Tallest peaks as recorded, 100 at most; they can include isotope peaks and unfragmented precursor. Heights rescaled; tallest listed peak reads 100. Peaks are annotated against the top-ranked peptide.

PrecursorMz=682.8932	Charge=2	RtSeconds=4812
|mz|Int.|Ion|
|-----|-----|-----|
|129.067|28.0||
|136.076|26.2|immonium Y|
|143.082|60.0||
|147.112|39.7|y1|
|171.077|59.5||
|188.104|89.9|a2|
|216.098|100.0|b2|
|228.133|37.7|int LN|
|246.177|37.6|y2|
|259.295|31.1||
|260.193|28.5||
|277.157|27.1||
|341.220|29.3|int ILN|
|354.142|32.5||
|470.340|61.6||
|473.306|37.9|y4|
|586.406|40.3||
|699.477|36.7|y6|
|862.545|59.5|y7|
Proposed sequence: NTSSLYILNIVK (prob. 0.99)
Modified residues: none; Matched intensity: 57%; Bonds covered: 6 of 11; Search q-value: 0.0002; Organism: Streptococcus pneumoniae; Neutral mass: 1363.772 Da; Order not shown by the fragments: N1-T2, S3-L5, N9-I10

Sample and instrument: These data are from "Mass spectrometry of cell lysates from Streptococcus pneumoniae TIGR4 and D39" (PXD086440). The study's record names Streptococcus pneumoniae TIGR4 and Streptococcus pneumoniae D39. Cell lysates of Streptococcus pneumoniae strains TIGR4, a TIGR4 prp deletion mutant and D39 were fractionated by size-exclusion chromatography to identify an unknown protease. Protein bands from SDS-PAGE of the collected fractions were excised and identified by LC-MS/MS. Sample details: strain: TIGR4; genotype: wild type; material: cell lysate; extract: size-exclusion fractions 4-5, >10 kDa, SDS-PAGE band. The proteins had been digested by trypsin. MS instrument: Q Exactive HF.